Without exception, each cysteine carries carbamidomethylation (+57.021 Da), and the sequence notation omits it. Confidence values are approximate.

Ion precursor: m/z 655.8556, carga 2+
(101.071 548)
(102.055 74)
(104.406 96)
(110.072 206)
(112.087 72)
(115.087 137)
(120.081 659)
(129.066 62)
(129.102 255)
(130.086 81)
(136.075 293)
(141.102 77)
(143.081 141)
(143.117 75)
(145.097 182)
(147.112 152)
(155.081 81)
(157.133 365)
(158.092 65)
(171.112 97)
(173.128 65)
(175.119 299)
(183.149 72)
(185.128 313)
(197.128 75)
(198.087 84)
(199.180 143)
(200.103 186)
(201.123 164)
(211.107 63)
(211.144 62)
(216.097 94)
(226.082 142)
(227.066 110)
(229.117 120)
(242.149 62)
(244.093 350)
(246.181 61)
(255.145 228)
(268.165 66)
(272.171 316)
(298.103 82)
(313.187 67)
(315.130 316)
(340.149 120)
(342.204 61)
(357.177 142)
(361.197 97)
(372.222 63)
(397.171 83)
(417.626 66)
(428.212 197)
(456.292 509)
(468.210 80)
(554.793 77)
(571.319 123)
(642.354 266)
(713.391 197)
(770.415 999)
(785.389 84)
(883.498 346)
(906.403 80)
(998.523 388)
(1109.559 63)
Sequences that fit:
#1 LAQDLGAADALPR: 0.99
Molecular formula: C56H95N17O19 | Theoretical neutral mass: 1309.6990 Da | Mass error: -1.8 ppm | Intensity explained: 67% | Organism: Bordetella bronchiseptica | Precursor neutral mass: 1309.697 Da | Order not fixed by the main ion series: L1-A2, A10-L11
Peak labels: 101.071 = immonium Q | 112.087 = immonium R-NH3 | 115.087 = int(AA-CO) | 129.066 = int(GA) | 143.081 = int(AA) | 143.117 = int(LG-CO) | 157.133 = a2 | 158.092 = y1-NH3 | 171.112 = int(LG) | 175.119 = y1 | 183.149 = int(LP-CO) | 185.128 = b2 | 200.103 = int(AQ) | 201.123 = int(DL-CO) | 211.144 = int(LP) | 216.097 = int(QD-CO) | 229.117 = int(DL) | 242.149 = int(LGA) | 244.093 = int(QD) | 255.145 = y2-NH3 | 272.171 = y2 | 313.187 = b3 | 315.130 = int(AQD) | 357.177 = int(QDL) | 428.212 = b4 | 456.292 = y4 | 554.793 = y11-H2O 2+ | 571.319 = y5 | 642.354 = y6 | 713.391 = y7 | 770.415 = y8 | 883.498 = y9 | 998.523 = y10 | 1109.559 = y11-NH3

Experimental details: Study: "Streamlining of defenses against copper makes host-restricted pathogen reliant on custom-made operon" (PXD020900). Origin (species): Bordetella bronchiseptica. Enzymatic digestion was performed using trypsin. Acquired on Q Exactive.